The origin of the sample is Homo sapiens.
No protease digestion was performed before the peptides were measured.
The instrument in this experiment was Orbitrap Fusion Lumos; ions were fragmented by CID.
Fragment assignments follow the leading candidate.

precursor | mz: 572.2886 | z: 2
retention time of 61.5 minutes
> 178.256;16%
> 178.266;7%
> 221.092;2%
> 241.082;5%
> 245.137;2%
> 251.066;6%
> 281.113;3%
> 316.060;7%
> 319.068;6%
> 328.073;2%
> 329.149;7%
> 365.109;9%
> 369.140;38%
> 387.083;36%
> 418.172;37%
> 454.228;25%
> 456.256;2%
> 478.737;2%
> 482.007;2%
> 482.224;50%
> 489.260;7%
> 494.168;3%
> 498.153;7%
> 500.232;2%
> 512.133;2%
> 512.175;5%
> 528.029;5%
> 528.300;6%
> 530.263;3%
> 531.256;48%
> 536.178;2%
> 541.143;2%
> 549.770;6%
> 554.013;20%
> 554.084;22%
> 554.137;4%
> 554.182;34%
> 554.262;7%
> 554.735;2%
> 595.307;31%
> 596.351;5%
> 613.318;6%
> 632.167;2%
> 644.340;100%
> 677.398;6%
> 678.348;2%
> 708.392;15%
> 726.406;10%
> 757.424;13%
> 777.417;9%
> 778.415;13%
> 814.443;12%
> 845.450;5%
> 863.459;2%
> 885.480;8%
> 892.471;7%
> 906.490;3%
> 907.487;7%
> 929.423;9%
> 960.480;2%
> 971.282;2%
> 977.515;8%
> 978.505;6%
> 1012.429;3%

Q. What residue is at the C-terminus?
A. It is phenylalanine (F).

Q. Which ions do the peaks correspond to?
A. 281.113 y2 | 418.172 y3 | 531.256 y4 | 644.340 y5 | 757.424 y6 | 885.480 y7 | 500.232 b4 | 613.318 b5 | 726.406 b6 | 863.459 b7 | 241.082 b2-H2O | 369.140 b3-H2O | 482.224 b4-H2O | 595.307 b5-H2O | 708.392 b6-H2O | 845.450 b7-H2O | 960.480 b8-H2O

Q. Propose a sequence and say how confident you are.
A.
- EEQIIIHDF - 99%